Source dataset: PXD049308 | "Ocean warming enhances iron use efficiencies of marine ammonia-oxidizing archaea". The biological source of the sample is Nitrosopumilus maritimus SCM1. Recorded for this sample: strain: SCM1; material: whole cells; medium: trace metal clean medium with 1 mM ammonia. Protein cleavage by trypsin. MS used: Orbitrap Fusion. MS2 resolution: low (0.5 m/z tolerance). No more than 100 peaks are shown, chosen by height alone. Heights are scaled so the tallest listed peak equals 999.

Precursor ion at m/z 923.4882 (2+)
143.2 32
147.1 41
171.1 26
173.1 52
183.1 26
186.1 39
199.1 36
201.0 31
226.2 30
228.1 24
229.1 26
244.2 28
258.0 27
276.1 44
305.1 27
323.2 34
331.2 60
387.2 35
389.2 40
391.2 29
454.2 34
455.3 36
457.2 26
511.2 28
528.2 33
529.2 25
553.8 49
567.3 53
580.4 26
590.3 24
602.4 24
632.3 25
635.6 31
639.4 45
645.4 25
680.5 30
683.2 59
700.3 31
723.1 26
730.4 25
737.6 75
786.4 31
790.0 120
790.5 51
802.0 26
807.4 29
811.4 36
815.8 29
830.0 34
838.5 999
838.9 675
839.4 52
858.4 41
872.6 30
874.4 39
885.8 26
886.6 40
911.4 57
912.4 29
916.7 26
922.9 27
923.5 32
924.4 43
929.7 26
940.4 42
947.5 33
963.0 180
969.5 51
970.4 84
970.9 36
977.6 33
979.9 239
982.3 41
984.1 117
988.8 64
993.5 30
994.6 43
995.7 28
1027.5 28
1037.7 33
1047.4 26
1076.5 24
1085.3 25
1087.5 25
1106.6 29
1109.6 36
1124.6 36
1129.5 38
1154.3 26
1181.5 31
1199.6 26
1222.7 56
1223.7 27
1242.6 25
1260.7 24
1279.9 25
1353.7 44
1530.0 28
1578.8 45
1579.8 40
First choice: GLPPQMIDEIISYLEK (secure, 99%)
Modifications: none
Share of listed intensity explained: 32%
Bonds covered: 10 of 15
Protein match: Uncharacterized protein (Nmar_1029, A9A3J3)
Position in protein: 19-34
Taxon: Nitrosopumilus maritimus
Residues whose order the peaks leave open: G1-L2, P4-Q5, E9-I11, S12-Y13
Marked peaks:
143.2 a2
147.1 y1
171.1 b2
276.1 y2
389.2 y3
639.4 y5
737.6 b7
790.0 y13 2+
838.5 y14 2+
977.6 y8-NH3
994.6 y8
995.7 y8 M+1
1076.5 b10-H2O
1109.6 y9
1222.7 y10
1223.7 y10 M+1
1353.7 y11
1578.8 y13
1579.8 y13 M+1